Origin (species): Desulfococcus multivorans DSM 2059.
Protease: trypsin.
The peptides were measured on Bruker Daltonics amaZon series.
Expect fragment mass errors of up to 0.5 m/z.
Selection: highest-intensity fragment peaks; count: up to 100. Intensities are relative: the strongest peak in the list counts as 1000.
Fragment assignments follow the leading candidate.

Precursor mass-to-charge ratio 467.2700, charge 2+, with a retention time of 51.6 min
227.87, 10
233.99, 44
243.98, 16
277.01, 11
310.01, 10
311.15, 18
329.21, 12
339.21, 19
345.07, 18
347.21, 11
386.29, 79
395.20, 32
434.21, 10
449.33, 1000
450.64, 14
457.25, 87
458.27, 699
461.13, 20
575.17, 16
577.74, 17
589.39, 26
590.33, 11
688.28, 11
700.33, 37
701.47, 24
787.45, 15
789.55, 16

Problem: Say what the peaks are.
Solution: y2+ (233.99), y5+ (589.39), y7++ (395.20), b7+ (700.33), y7-H2O++ (386.29), b5-NH3+ (457.25), precursor-H2O++ (458.27), y5+ iso1 (590.33)

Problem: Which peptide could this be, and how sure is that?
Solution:
  GSTVELLSK, probability 99%

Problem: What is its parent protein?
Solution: Electron transfer flavoprotein subunit alpha (dsmv_2379, S7V7F8), residues 17 to 25.

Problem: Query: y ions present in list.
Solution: y2, y5 and y7.

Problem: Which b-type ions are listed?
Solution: b7.

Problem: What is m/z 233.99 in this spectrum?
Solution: The peak at m/z 233.99 is the ion y2+, which here means the last 2 residues (SK), charge 1+.